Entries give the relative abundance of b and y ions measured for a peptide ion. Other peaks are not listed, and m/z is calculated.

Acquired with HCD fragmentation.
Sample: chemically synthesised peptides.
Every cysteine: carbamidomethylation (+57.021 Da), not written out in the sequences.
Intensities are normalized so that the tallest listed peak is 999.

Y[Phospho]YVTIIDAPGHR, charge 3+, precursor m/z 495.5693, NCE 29
-----
175.119:160 = y1;
233.630:569 = y4 2+;
269.148:150 = y5 2+;
312.178:40 = y2;
369.199:210 = y3;
383.204:40 = y7 2+;
407.100:220 = b2;
466.252:999 = y4;
506.169:190 = b3;
537.289:310 = y5;
607.216:340 = b4;
652.316:629 = y6;
720.300:300 = b5;
765.400:80 = y7;
833.384:60 = b6;
948.411:60 = b7
-----

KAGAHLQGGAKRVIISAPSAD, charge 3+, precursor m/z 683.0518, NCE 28
-----
134.045:70 = y1;
205.082:160 = y2;
292.114:30 = y3;
353.703:20 = b7 2+;
389.167:519 = y4;
460.204:40 = y5;
465.257:20 = b5;
547.236:10 = y6;
578.341:20 = b6;
637.876:10 = b13 2+;
671.378:20 = y14 2+;
694.418:80 = b14 2+;
750.960:130 = b15 2+;
794.476:120 = b16 2+;
829.994:999 = b17 2+;
878.521:20 = b18 2+;
922.037:210 = b19 2+;
924.508:20 = y19 2+;
957.555:40 = b20 2+;
960.026:50 = y20 2+
-----

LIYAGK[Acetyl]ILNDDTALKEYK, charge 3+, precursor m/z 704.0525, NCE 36
-----
147.113:250 = y1;
227.175:939 = b2;
310.176:480 = y2;
390.239:200 = b3;
426.745:30 = y7 2+;
439.219:250 = y3;
567.314:589 = y4;
598.793:150 = y10 2+;
655.335:300 = y11 2+;
680.398:310 = y5;
688.403:60 = b6;
711.877:130 = y12 2+;
751.435:190 = y6;
825.441:160 = y14 2+;
852.483:380 = y7;
860.959:130 = y15 2+;
967.509:300 = y8;
1082.536:340 = y9;
1196.579:819 = y10;
1309.663:999 = y11;
1422.747:430 = y12
-----

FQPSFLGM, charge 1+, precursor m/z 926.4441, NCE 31
-----
276.134:629 = b2;
320.164:110 = y3;
460.219:70 = b4;
467.232:60 = y4;
607.287:80 = b5;
651.317:999 = y6;
720.372:90 = b6
-----

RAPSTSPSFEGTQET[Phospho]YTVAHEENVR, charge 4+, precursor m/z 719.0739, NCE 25
-----
175.119:50 = y1;
228.146:50 = b2;
349.185:50 = b7 2+;
392.701:100 = b8 2+;
466.235:80 = b9 2+;
477.244:120 = y8 2+;
513.278:110 = b5;
527.767:60 = y9 2+;
530.757:200 = b10 2+;
552.574:90 = y13 3+;
559.267:70 = b11 2+;
586.256:90 = y14 3+;
600.310:889 = b6;
605.263:130 = y15 3+;
609.299:70 = y10 2+;
609.791:100 = b12 2+;
646.315:40 = y5;
697.300:210 = y17 3+;
699.806:80 = y11 2+;
758.662:579 = y19 3+;
764.327:230 = y12 2+;
783.374:80 = y6;
784.395:430 = b8;
828.357:90 = y13 2+;
854.411:120 = y7;
878.881:170 = y14 2+;
907.391:999 = y15 2+;
931.463:220 = b9;
971.913:370 = y16 2+;
1045.447:220 = y17 2+;
1045.957:160 = b19 2+;
1060.506:150 = b10;
1117.527:80 = b11;
1137.489:90 = y19 2+
-----